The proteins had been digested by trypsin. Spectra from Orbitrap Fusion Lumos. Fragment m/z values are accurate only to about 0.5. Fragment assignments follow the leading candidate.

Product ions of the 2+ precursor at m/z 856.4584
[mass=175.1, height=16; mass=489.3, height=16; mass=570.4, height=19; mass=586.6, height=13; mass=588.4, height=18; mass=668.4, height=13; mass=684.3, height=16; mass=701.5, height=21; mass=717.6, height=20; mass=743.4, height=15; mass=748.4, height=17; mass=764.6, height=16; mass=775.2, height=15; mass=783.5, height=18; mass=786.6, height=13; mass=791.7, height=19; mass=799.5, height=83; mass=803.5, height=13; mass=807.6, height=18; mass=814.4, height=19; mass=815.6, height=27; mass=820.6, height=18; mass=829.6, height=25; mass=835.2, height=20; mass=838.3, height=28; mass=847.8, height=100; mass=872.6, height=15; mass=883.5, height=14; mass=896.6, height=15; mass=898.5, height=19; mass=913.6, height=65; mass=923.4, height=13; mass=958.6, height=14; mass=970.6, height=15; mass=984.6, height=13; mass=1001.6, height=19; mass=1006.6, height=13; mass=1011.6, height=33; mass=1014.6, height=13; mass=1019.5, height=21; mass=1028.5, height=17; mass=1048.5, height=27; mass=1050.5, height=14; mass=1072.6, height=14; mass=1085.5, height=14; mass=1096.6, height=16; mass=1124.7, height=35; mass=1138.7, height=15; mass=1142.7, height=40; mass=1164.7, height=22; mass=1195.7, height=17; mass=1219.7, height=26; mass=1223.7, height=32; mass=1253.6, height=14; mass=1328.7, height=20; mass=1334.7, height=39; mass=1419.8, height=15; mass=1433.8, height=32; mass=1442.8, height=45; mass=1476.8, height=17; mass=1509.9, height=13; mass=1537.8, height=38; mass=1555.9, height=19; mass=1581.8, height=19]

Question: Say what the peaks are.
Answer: y1 (175.1), y5 (489.3), y6 (588.4), y7 (701.5), y8 (814.4), y9 (913.6), y10 (1028.5), y11 (1142.7), y13 (1328.7), y14 (1442.8), b5 (570.4), b6 (684.3), b7 (799.5), b8 (898.5), b9 (1011.6), b10 (1124.7), b11 (1223.7), b15 (1537.8), y9-NH3 (896.6), a11 (1195.7), a15 (1509.9), prec-H2O^2 (847.8)

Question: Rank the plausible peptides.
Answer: IRNGENDVLLVGGAER, 99%

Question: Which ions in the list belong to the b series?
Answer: b5, b6, b7, b8, b9, b10, b11 and b15.

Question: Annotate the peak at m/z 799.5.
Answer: At m/z 799.5 the ion is b7, which denotes the first 7 residues (IRNGEND), charge 1+.

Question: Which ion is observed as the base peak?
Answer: m/z 847.8 is identified as prec-H2O^2, representing the whole peptide after loss of water.